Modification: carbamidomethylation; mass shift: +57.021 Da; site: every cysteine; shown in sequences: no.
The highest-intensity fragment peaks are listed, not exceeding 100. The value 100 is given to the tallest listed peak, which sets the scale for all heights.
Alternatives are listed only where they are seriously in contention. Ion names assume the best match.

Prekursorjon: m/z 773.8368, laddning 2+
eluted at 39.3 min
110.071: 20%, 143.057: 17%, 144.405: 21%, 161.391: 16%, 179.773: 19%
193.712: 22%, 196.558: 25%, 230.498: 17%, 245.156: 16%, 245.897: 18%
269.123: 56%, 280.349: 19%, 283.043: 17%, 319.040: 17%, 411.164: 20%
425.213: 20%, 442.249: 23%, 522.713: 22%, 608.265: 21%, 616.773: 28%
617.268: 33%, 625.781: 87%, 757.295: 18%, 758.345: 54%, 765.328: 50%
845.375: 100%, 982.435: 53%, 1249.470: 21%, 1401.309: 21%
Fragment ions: 110.071: imm. H; 269.123: a3; 425.213: y3; 616.773: y11-H2O^2+; 617.268: y11-NH3^2+; 625.781: y11^2+; 758.345: y6; 765.328: p-NH3^2+; 845.375: y7; 982.435: y8
First choice: [Gln->pyro-Glu]-QNAPGNHSGFEYSR
Est. probability: 90%
Could also be: none in contention
Mass error: -0.4 ppm | Bond coverage: 5 of 13 | Measured neutral mass: 1545.659 Da | Stretches of unproven order: Q1-A3, P4-N6, G9-E11, Y12-R14

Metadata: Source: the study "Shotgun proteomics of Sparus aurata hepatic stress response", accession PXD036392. This sample is of Sparus aurata origin. The sample: material: liver; trial: overcrowding; time: 54 days. The proteins were cleaved with trypsin. The mass spectrometer used for acquisition was Q Exactive.